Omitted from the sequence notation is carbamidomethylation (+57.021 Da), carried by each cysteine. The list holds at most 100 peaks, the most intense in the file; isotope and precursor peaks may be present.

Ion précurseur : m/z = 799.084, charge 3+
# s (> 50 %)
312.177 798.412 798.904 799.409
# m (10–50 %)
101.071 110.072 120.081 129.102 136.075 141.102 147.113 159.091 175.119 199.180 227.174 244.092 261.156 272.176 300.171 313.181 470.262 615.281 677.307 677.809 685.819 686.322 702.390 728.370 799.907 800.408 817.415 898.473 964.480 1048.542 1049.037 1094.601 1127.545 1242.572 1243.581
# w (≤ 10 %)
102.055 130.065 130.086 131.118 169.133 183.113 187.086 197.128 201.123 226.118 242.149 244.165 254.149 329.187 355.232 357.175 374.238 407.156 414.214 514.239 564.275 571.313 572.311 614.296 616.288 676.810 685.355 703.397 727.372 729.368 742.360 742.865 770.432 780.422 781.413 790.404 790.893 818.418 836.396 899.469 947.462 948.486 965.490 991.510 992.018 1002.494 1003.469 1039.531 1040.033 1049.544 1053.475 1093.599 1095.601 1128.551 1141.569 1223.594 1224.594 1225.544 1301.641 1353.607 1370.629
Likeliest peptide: IWNSSLQTNKEPVGILTSN(+0.98)HR - 99%
Chemical formula: C104H167N31O34
Intensity explained: 30%
Backbone bonds with an ion: 10 of 20
Protein: Carnitine O-acetyltransferase (CRAT, P43155)
Protein positions: 236-256
Species: Homo sapiens
Neutral mass: 2394.230 Da
Residues the ladder does not order: S4-E11, P12-V13, G14-I15, S18-N19
Peaks accounted for: imm(Q) = 101.07, imm(E) = 102.06, imm(H) = 110.07, imm(W) = 159.09, y1 = 175.12, int PVG = 254.15, a2 = 272.18, b2 = 300.17, y2 = 312.18, y2 iso1 = 313.18, b3 = 414.21, y4 = 514.24, y5 = 615.28, y5 iso1 = 616.29, y6 = 728.37, y6 iso1 = 729.37, y8 = 898.47, y8 iso1 = 899.47, y18²⁺ = 991.51, y18²⁺ iso1 = 992.02, y19-H2O²⁺ = 1039.53, y19-H2O²⁺ iso1 = 1040.03, y19²⁺ = 1048.54, y19²⁺ iso1 = 1049.04, y19²⁺ iso2 = 1049.54, y10 = 1094.60, y10 iso1 = 1095.60, y20²⁺ = 1141.57, b11 = 1301.64

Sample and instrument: Sample species: Homo sapiens. The sample: material: ejaculated spermatozoa. Enzyme: trypsin. Fragmentation used: HCD.